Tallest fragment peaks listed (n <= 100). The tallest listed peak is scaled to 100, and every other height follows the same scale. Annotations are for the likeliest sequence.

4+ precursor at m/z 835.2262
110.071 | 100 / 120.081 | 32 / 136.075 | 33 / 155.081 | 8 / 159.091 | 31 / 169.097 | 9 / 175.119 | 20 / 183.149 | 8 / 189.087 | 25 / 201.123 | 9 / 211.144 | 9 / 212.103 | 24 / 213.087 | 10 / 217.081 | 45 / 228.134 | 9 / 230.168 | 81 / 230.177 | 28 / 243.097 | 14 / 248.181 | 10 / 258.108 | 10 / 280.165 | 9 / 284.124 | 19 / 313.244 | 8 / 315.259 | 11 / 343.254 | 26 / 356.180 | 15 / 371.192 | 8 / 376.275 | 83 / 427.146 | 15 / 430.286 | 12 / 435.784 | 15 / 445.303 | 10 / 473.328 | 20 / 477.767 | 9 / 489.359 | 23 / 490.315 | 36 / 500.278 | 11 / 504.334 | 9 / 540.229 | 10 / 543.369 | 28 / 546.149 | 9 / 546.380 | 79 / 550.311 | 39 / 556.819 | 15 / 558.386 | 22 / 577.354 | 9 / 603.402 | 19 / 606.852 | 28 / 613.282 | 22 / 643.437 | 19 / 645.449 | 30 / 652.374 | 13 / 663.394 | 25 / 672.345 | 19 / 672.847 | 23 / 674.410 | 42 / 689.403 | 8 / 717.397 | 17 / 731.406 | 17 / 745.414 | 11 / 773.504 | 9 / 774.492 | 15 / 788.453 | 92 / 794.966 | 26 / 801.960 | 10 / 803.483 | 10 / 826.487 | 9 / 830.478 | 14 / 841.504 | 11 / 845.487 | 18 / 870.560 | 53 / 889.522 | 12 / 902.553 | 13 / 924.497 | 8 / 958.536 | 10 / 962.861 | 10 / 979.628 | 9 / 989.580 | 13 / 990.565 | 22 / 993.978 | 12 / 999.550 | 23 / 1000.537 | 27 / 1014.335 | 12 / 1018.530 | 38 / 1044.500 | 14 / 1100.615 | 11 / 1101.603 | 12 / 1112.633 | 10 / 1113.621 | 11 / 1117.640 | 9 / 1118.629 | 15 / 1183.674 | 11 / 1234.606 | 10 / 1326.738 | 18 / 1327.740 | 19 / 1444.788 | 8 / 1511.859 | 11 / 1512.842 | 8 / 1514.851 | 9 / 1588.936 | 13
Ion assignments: 175.119: y1 +R | 1588.936: y12 | 794.966: y12²⁺ | 845.487: y13²⁺ +T | 550.311: b6²⁺ | 606.852: b7²⁺ +L | 663.394: b8²⁺ +I | 1511.859: b9 +W | 110.071: immonium H | 136.075: immonium Y | 159.091: immonium W | 230.168: tag ion
Interpretation: (tmt)-GK(tmt)NPEDLIWHTPEGISIK(tmt)PLYSR, good, 90%
Share of listed intensity explained: 21%
Bonds covered: 7 of 22
Source protein: Methylmalonyl-CoA mutase, mitochondrial (Mmut, P16332)
Residues: 51-73
Observed mass: 3336.876 Da
Residues the ladder does not order: G1-D6, P12-S22

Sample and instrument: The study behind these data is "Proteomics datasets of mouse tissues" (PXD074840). The sample was obtained from Mus musculus. The sample: strain: C57BL/6N; sex: male and female mixed in TMT set. Digestion enzyme: trypsin. Spectra were recorded on Orbitrap Exploris 240 using HCD fragmentation.